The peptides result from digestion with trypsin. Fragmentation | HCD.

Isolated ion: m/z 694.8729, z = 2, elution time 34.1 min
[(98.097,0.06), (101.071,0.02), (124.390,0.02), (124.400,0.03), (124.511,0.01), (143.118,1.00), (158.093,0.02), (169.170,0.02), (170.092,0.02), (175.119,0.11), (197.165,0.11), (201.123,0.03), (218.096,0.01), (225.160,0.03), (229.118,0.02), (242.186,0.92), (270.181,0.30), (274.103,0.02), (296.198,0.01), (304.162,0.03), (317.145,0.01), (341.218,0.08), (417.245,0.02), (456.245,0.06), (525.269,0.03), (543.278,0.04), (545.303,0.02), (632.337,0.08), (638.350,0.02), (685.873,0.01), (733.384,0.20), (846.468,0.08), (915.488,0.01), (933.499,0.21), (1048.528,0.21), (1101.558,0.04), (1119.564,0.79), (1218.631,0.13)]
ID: (cam)-LVADSITSQLER
Certainty: medium, 80%
Close rivals: none found
Measured neutral mass: 1387.731 Da
Ion assignments:
175.119: y1
304.162: y2
417.245: y3
545.303: y4
632.337: y5
733.384: y6
846.468: y7
933.499: y8
1048.528: y9
1119.564: y10
1218.631: y11
270.181: b2
341.218: b3
456.245: b4
543.278: b5
158.093: y1-NH3
915.488: y8-H2O
1101.558: y10-H2O
525.269: b5-H2O
638.350: b6-H2O
143.118: a1
242.186: a2
685.873: precursor-H2O^2+
201.123: internal SI
274.103: internal ADS
317.145: internal TSQ
101.071: immonium Q